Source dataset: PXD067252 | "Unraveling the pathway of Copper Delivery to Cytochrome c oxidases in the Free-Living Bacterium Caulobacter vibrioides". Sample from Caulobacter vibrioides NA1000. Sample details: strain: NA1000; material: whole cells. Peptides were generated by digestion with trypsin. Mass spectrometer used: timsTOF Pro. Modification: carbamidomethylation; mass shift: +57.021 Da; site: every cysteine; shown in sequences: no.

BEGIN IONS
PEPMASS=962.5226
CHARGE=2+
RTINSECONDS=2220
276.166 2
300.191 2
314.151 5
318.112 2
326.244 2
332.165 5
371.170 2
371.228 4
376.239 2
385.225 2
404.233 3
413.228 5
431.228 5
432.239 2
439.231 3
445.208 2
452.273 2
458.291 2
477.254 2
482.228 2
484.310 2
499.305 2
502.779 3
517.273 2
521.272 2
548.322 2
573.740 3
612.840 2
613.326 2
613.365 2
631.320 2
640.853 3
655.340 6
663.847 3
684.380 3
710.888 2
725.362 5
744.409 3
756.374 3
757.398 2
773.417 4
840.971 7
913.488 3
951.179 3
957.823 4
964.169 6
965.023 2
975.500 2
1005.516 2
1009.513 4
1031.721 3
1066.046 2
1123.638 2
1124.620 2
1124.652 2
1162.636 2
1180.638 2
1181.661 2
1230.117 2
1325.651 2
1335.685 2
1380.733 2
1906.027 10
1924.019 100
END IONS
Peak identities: y2 +TR = 276.166; y6 = 684.380; y8 +TQ = 913.488; y10 +PL = 1123.638; y11 +G = 1180.638; y12 2+ +E = 655.340; y13 +A = 1380.733; b3 +LMS = 332.165; b4 +V = 431.228; b7 +LAE = 744.409; y11-H2O = 1162.636; b3-H2O = 314.151; b4-H2O = 413.228
Peptide call: LMSVLAEGPLTQHTAVTR
Confidence in the match: 0.99
Mods: none | Theoretical neutral mass: 1923.0248 Da | Precursor error: +3.0 ppm | Cleavages seen: 9 of 17 | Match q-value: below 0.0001 | Observed mass: 1923.031 Da